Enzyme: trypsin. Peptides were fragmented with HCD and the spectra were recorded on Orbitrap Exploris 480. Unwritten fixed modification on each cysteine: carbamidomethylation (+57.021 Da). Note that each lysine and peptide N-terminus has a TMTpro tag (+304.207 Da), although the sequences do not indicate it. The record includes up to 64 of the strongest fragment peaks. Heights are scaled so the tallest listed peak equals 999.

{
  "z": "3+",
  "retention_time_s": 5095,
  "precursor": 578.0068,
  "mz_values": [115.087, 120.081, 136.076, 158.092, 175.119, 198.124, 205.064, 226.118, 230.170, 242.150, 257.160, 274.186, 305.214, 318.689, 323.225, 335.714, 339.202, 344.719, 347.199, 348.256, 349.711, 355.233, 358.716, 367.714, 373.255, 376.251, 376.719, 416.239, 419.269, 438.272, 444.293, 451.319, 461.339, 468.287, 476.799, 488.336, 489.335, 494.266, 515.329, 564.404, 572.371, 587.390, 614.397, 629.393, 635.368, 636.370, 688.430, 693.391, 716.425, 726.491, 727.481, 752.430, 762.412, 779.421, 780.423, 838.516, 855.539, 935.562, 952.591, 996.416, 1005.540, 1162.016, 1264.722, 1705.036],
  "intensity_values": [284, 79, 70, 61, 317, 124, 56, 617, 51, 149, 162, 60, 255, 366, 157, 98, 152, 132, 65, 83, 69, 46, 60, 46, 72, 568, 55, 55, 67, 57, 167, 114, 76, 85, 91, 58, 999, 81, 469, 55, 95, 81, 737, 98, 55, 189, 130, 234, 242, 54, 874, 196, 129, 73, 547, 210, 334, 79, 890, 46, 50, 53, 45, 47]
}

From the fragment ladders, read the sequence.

The precursor's neutral mass is 1730.999 Da, given m/z 578.0068 and charge 3+.

y series | from C-terminus | start H2O + H+ (19.018):
y1 175.119: +156.101 = R
y2 274.186: +99.067 = V
y3 373.255: +99.069 = V
y4 444.293: +71.038 = A
y5 515.329: +71.036 = A
y6 614.397: +99.068 = V
y7 727.481: +113.084 = L/I
y8 855.539: +128.058 = Q
y9 952.591: +97.052 = P
Gap between the last y ion and the whole peptide (MH+): 779.41 = a gap that this step does not resolve

The b ions, taken from the N-terminus, build up from a proton (1.007):
b1 376.251: +375.244 = A with the terminal +304.21
b2 489.335: +113.084 = L/I
b3 636.370: +147.035 = M(+15.99)
b4 693.391: +57.021 = G
b5 780.423: +87.032 = S
b7 1005.540: +225.117 = a gap that fits P + Q (order open)

This spectrum was matched to ALM[+15.9949]GSPQLVAAVVR, which has a computed mass of 1731.004 Da. The masses do not tell L from I, so that choice is not read from the ladders.

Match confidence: firm
Explained peaks: 489.335 is b2, 952.591 is y9, 727.481 is y7, 614.397 is y6, 226.118 is int(PQ), 376.251 is b1, 780.423 is b5, 515.329 is y5, 855.539 is y8, 175.119 is y1, 305.214 is whole tag, 716.425 is b5-CH4SO, 693.391 is b4, 838.516 is y8-NH3, 752.430 is a5, 636.370 is b3, 444.293 is y4, 257.160 is y2-NH3, 339.202 is int(PQL), 242.150 is int(QL), 762.412 is b5-H2O, 198.124 is int(PQ-CO), 629.393 is b4-CH4SO, 572.371 is b3-CH4SO, 476.799 is y9++, 468.287 is y9-NH3++, 348.256 is a1, 935.562 is y9-NH3, 461.339 is a2, 373.255 is y3, 158.092 is y1-NH3, 274.186 is y2, 438.272 is int(PQLV), 205.064 is int(M[+15.9949]G), 1005.540 is b7, 355.233 is int(LVAA)